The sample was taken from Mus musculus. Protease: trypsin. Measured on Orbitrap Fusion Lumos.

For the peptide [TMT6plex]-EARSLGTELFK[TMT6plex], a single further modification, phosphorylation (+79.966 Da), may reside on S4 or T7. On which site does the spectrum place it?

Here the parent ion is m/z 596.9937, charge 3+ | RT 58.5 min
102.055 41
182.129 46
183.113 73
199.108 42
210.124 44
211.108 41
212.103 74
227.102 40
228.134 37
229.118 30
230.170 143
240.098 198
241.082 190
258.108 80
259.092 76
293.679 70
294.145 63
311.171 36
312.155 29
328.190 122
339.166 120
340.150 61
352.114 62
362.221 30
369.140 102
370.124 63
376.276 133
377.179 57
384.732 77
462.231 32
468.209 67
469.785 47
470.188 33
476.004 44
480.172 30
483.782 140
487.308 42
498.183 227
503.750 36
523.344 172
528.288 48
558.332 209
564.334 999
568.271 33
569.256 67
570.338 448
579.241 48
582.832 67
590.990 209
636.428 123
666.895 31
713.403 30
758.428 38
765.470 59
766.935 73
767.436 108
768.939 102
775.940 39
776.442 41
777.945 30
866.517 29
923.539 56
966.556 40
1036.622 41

The residue carrying it is S4: [TMT6plex]-EARS[Phospho]LGTELFK[TMT6plex]. A modification at S4 accounts for b4++ at 377.179, y6+ at 923.539 and y7+ at 1036.622, whereas one at T7 does not.

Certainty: 0.99
What each peak is: 102.055 = E immonium, 230.170 = tag ion, 293.679 = b3++, 328.190 = b4-H3PO4++, 376.276 = y1+, 377.179 = b4++, 384.732 = b5-H3PO4++, 462.231 = b6++, 503.750 = b7-H2O++, 523.344 = y2+, 528.288 = b8-H3PO4++, 564.334 = p-H3PO4+++, 568.271 = b8-H2O++, 590.990 = p-H2O+++, 636.428 = y3+, 666.895 = y10-H3PO4++, 765.470 = y4+, 866.517 = y5+, 923.539 = y6+, 1036.622 = y7+